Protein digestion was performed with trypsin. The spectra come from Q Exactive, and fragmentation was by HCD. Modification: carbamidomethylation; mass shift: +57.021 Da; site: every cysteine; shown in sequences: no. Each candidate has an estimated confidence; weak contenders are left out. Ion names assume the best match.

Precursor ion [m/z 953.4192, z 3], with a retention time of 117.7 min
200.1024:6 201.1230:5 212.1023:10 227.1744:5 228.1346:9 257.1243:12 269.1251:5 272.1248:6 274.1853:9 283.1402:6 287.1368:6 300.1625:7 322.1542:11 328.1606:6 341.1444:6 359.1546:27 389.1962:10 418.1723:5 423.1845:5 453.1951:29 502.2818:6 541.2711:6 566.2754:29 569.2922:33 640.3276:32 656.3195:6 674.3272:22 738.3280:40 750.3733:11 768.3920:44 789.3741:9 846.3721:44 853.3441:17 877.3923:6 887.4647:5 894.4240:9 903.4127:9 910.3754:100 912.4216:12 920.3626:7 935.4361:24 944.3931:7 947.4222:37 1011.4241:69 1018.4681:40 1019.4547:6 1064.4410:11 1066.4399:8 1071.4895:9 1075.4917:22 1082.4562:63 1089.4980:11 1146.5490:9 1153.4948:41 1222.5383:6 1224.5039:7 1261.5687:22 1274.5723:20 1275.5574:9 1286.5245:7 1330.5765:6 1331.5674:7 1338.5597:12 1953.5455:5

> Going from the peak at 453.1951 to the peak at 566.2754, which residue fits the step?
Gap: 113.0803 | Match: leucine or isoleucine (L/I) | Residue mass: 113.0841

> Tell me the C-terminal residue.
Arginine, R.

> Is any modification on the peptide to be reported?
Yes - oxidation on M30.

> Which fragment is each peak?
  322.1542 y(2)
  453.1951 y(3)
  566.2754 y(4)
  738.3280 y(6)
  853.3441 y(7)
  910.3754 y(8)
  1011.4241 y(9)
  1082.4562 y(10)
  1153.4948 y(11)
  1338.5597 y(14)
  272.1248 b(3)
  359.1546 b(4)
  569.2922 b(6)
  640.3276 b(7)
  768.3920 b(9)
  1075.4917 b(12)
  1146.5490 b(13)
  1261.5687 b(14)
  389.1962 y(3)-CH4SO
  502.2818 y(4)-CH4SO
  674.3272 y(6)-CH4SO
  418.1723 y(7)-H2O²⁺
  846.3721 y(8)-CH4SO
  1018.4681 y(10)-CH4SO
  1064.4410 y(10)-H2O
  1089.4980 y(11)-CH4SO
  1274.5723 y(14)-CH4SO
  341.1444 b(4)-H2O
  750.3733 b(9)-H2O
  894.4240 b(11)-H2O
  1330.5765 b(15)-H2O
  947.4222 parent-H2O³⁺
  200.1024 int. AGA
  257.1243 int. AGAG
  287.1368 int. TAGG

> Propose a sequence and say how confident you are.
VGDSPIAGAGSYADSTAGGAAATGDGDIMM[Oxidation]R
Est. probability: 0.90
Lower-ranked matches: VGDSPIAGAGSYADSTAGGAAATGDGDIM[Oxidation]MR 0.05
Same sequence; the site is what is uncertain.

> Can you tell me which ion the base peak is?
What appears at m/z 910.3754 is y(8), namely the last 8 residues (GDGDIMMR), charge 1+.

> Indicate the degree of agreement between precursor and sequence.
The calculated m/z comes out at 953.4238, for an error of -4.8 ppm.